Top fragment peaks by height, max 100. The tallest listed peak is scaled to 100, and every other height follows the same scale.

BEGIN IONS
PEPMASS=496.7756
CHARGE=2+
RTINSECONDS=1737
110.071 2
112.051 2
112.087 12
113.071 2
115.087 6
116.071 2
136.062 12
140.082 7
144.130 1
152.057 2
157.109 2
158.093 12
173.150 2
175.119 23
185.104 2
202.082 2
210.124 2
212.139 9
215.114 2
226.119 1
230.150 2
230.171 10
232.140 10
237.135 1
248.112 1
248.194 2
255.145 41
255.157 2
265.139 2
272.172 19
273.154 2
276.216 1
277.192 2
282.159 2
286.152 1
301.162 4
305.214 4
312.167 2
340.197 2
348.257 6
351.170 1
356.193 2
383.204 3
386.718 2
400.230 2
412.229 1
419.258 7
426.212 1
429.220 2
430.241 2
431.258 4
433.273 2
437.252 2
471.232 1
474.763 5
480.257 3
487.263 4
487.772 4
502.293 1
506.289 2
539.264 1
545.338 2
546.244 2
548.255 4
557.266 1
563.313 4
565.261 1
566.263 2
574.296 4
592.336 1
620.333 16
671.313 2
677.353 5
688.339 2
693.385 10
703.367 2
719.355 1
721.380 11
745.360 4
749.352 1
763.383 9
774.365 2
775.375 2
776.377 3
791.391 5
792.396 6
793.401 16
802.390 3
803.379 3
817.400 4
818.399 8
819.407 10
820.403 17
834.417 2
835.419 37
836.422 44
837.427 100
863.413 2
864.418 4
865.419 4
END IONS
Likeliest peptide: [TMTpro]-NSGGTPR
Estimated probability: 99%
Other possibilities: -
PTMs: a TMTpro tag on the N-terminus
Molecular formula: C34[13C]7H70N12[15N]2O14
Theoretical neutral mass: 991.5371 Da
Precursor mass error: -0.5 ppm
Intensity explained: 30%
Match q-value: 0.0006
Protein: Tyrosine-protein kinase BAZ1B (BAZ1B, Q9UIG0)
Species: Homo sapiens
Measured neutral mass: 991.537 Da
Order not fixed by the main ion series: none
What each peak is: 175.119 y1, 272.172 y2, 430.241 y4, 487.263 y5, 574.296 y6, 419.258 b1, 506.289 b2, 563.313 b3, 620.333 b4, 721.380 b5, 157.109 y1-H2O, 158.093 y1-NH3, 255.145 y2-NH3, 356.193 y3-NH3, 412.229 y4-H2O, 557.266 y6-NH3, 703.367 b5-H2O, 592.336 a4, 693.385 a5, 487.772 p-H2O^2, 202.082 SGG internal, 112.087 immonium R-NH3, 305.214 cleaved tag

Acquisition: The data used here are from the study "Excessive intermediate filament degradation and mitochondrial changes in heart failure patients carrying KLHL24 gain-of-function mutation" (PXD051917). This sample is of Homo sapiens origin. Proteins were digested with trypsin. Instrument = Orbitrap Exploris 480; fragmentation = HCD.